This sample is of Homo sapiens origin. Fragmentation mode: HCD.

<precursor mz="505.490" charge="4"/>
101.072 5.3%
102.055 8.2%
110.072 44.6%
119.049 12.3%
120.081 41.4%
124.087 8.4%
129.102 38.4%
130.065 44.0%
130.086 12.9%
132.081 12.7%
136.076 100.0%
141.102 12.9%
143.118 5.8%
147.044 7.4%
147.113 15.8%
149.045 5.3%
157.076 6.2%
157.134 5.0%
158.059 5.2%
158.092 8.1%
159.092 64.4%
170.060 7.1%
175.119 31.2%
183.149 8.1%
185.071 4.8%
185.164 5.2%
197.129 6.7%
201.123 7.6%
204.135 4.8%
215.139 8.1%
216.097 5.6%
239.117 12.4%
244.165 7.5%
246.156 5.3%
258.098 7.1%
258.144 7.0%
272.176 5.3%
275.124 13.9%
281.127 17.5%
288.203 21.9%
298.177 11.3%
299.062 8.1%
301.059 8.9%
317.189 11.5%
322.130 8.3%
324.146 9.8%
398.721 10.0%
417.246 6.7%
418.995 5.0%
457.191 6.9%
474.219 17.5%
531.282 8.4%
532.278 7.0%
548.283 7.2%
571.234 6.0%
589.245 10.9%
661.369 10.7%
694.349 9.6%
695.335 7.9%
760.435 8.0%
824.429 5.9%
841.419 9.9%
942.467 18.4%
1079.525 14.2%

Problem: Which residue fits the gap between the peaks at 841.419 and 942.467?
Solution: They sit 101.048 apart, and that matches threonine (T) (residue mass 101.048).

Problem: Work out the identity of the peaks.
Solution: 175.119 = y1 +R, 288.203 = y2 +L, 417.246 = y3 +E, 531.282 = y4 +N, 694.349 = y5 +Y, 841.419 = y6 +F, 942.467 = y7 +T, 1079.525 = y8 +H, 158.092 = y1-NH3, 258.144 = EK internal, 275.124 = HH internal, 324.146 = WH internal, 102.055 = immonium E, 110.072 = immonium H, 120.081 = immonium F, 136.076 = immonium Y, 159.092 = immonium W

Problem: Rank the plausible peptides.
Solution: DMEKIWHHTFYNELR (90%)

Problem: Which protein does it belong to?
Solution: Actin, cytoplasmic 2 (ACTG1, P63261), residues 81 to 95 (other genes whose proteins hold it: 8).

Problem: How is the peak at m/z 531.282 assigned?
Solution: m/z 531.282: y4, the last 4 residues (NELR), charge 1+.